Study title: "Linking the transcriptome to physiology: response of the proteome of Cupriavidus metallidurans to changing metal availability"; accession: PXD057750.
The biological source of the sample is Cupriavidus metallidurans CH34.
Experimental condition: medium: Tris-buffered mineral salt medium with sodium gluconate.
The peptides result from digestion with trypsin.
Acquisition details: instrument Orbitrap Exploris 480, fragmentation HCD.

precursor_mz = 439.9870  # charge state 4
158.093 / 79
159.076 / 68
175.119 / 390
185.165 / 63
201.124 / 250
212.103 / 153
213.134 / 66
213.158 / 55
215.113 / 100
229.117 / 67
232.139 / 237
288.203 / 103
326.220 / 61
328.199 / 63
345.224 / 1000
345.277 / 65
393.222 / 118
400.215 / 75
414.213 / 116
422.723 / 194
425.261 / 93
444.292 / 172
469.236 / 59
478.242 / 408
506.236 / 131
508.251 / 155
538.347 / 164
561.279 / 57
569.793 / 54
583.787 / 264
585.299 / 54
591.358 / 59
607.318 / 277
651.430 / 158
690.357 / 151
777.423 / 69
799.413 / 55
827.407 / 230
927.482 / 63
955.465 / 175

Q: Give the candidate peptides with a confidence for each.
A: GRYELAHQPNFVLGR, 99%

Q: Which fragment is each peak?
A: 158.093 = y1-NH3, 175.119 = y1, 185.165 = int(VL-CO), 212.103 = int(PN), 213.158 = int(VL), 215.113 = y2-NH3, 232.139 = y2, 328.199 = y3-NH3, 345.224 = y3, 393.222 = y7-NH3^2, 414.213 = b7^2, 444.292 = y4, 469.236 = b8-H2O^2, 478.242 = b8^2, 506.236 = b4, 583.787 = b10^2, 591.358 = y5, 690.357 = b6, 827.407 = b7, 927.482 = a8, 955.465 = b8

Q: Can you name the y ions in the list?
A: y1, y2, y3, y4 and y5.

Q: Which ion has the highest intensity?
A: The peak at m/z 345.224 is assigned to y3, which represents the last 3 residues (LGR), charge 1+.

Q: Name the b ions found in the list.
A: b4, b6, b7, b8 and b10.